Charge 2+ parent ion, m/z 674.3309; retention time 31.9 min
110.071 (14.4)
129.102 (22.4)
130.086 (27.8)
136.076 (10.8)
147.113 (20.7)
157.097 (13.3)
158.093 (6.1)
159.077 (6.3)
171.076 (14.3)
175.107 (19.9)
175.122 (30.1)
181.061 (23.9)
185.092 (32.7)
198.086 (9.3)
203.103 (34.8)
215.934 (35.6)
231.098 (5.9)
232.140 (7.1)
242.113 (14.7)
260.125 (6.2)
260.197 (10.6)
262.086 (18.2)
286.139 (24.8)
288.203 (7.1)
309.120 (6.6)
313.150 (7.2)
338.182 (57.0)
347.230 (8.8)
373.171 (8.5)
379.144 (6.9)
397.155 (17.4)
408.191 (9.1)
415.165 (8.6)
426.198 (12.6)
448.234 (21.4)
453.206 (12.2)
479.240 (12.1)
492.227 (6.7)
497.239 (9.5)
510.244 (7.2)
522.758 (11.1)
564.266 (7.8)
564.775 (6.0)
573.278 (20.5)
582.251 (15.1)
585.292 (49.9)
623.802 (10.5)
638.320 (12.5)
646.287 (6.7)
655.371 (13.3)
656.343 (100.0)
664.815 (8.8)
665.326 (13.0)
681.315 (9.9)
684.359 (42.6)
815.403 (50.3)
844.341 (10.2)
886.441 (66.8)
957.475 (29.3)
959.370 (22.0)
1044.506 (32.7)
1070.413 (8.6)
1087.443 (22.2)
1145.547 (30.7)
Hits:
- TTTSAAMVHC[Carbamidomethyl]LR | 0.99
Modified residues: carbamidomethylation on C10
Formula: C54H94N18O18S2
Precursor mass error: +2.8 ppm
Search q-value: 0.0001
Protein: Liver carboxylesterase 1 (Ces1, Q8VCC2)
Position in protein: 275-286
Species: Mus musculus
Precursor neutral mass: 1346.647 Da
Residues the ladder does not order: none
Fragment ions:
* 175.12 = y1
* 288.20 = y2
* 448.23 = y3
* 585.29 = y4
* 684.36 = y5
* 815.40 = y6
* 886.44 = y7
* 957.48 = y8
* 479.24 = y8^2+
* 1044.51 = y9
* 522.76 = y9^2+
* 1145.55 = y10
* 573.28 = y10^2+
* 623.80 = y11^2+
* 203.10 = b2
* 158.09 = y1-NH3
* 564.78 = y10-NH3^2+
* 185.09 = b2-H2O
* 286.14 = b3-H2O
* 373.17 = b4-H2O
* 646.29 = b7-H2O
* 175.11 = a2
* 665.33 = prec-H2O^2+
* 159.08 = int SA
* 242.11 = int TSA-H2O
* 260.13 = int TSA
* 110.07 = imm H

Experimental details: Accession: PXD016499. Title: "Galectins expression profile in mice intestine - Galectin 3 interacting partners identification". Sample species: Mus musculus. The study asks whether glycolipid- and galectin-driven (GL-Lect) endocytosis operates in mouse intestinal enterocytes. Galectins in jejunum enterocyte lysates were enriched with lactose beads and identified by MS. His-tagged galectin-3 bound to jejunum (versus PBS alone) was pulled down with Ni-NTA to identify its binding partners. Recorded for this sample: strain: C57BL/6; material: jejunum enterocytes. Enzyme: trypsin. Fragmentation method: HCD.